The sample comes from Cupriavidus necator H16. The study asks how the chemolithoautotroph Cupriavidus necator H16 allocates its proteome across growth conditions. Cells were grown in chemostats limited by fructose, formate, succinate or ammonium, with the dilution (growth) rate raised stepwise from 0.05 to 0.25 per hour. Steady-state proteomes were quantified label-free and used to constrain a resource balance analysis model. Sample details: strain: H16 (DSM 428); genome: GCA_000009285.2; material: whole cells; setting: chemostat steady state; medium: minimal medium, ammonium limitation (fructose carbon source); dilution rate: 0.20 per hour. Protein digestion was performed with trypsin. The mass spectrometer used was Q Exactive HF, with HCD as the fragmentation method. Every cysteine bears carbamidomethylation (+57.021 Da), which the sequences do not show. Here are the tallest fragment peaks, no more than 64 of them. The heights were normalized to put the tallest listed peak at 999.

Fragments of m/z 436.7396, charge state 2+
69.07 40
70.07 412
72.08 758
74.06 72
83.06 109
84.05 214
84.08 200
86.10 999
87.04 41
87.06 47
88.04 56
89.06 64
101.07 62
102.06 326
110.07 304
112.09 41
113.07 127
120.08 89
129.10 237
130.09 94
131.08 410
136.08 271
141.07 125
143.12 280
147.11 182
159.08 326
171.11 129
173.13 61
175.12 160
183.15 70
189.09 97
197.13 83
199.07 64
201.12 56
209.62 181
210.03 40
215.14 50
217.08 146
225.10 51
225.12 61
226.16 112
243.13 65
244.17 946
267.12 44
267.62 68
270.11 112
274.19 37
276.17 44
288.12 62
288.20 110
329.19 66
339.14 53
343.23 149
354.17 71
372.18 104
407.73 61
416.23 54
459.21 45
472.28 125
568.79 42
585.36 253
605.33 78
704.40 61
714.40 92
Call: ASELEVPK
Confidence: 99%
Mods: none
Chemical formula: C38H65N9O14
Monoisotopic mass: 871.4651 Da
Explained intensity: 69%
Backbone bonds with an ion: 6 of 7
Protein match: Trigger factor (tig, Q0KBK5)
Protein's organism: Cupriavidus necator
Observed mass: 871.465 Da
Order not fixed by the main ion series: A1-S2
Peak annotations: immonium P 70.07, immonium V 72.08, immonium E-H2O 84.05, immonium K-NH3 84.08, immonium L/I 86.10, immonium E 102.06, y1-H2O 129.10, y1-NH3 130.09, a2 131.08, b2-H2O 141.07, y1 147.11, b2 159.08, int SE-CO 189.09, int VP 197.13, int SE-H2O 199.07, int EL-CO 215.14, int SE 217.08, int EL-H2O 225.12, y2-H2O 226.16, int EL 243.13, y2 244.17, b3-H2O 270.11, b3 288.12, y3 343.23, int ELE-H2O 354.17, int ELE 372.18, int SELE 459.21, y4 472.28, y5 585.36, y6 714.40